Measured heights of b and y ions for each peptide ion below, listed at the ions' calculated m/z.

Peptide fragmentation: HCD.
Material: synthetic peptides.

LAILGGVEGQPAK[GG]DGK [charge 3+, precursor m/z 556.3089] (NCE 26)
185.128|31 "b2"
204.134|8 "y2"
298.213|35 "b3"
319.161|6 "y3"
365.198|33 "y6++"
411.297|9 "b4"
468.318|2 "b5"
522.259|5 "y9++"
525.340|3 "b6"
561.299|7 "y4"
571.794|4 "y10++"
600.304|9 "y11++"
624.408|7 "b7"
628.815|61 "y12++"
632.336|5 "y5"
685.357|60 "y13++"
729.389|100 "y6"
741.899|41 "y14++"
753.451|7 "b8"
777.418|16 "y15++"
810.472|3 "b9"
857.448|3 "y7"
914.469|18 "y8"
938.531|5 "b10"
1043.512|11 "y9"
1142.580|1 "y10"
1199.601|1 "y11"
1256.623|2 "y12"

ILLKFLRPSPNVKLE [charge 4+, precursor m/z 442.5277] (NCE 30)
148.060|22 "y1"
227.175|47 "b2"
244.658|3 "y4++"
261.145|29 "y2"
340.259|4 "b3"
350.205|6 "y6++"
356.902|5 "b9+++"
389.239|45 "y3"
442.248|12 "y8++"
476.617|16 "y12+++"
488.308|25 "y4"
502.989|6 "b13+++"
514.312|12 "y13+++"
520.298|9 "y9++"
534.850|100 "b9++"
552.007|21 "y14+++"
576.840|26 "y10++"
602.351|12 "y5"
640.398|24 "b11++"
650.375|39 "y11++"
689.932|5 "b12++"
714.422|24 "y12++"
753.980|3 "b13++"
770.964|5 "y13++"
883.488|4 "y8"
1039.589|8 "y9"

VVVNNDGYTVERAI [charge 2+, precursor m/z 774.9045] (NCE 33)
199.144|100 "b2"
203.139|2 "y2"
298.213|9 "b3"
359.240|20 "y3"
412.255|3 "b4"
488.283|27 "y4"
526.298|2 "b5"
587.351|20 "y5"
641.325|1 "b6"
688.399|48 "y6"
851.462|14 "y7"
908.484|64 "y8"
1023.511|27 "y9"
1137.553|30 "y10"
1251.596|53 "y11"
1350.665|35 "y12"
1449.733|2 "y13"

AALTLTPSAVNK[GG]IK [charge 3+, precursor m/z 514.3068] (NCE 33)
143.081|28 "b2"
147.113|11 "y1"
256.166|12 "b3"
260.197|13 "y2"
357.213|8 "b4"
358.227|4 "y5++"
437.261|2 "y7++"
485.788|92 "y8++"
502.335|20 "y3"
536.311|29 "y9++"
571.345|6 "b6"
616.378|74 "y4"
715.446|34 "y5"
755.430|1 "b8"
786.483|28 "y6"
826.467|1 "b9"
873.515|42 "y7"
970.568|100 "y8"
1071.616|17 "y9"
1184.700|5 "y10"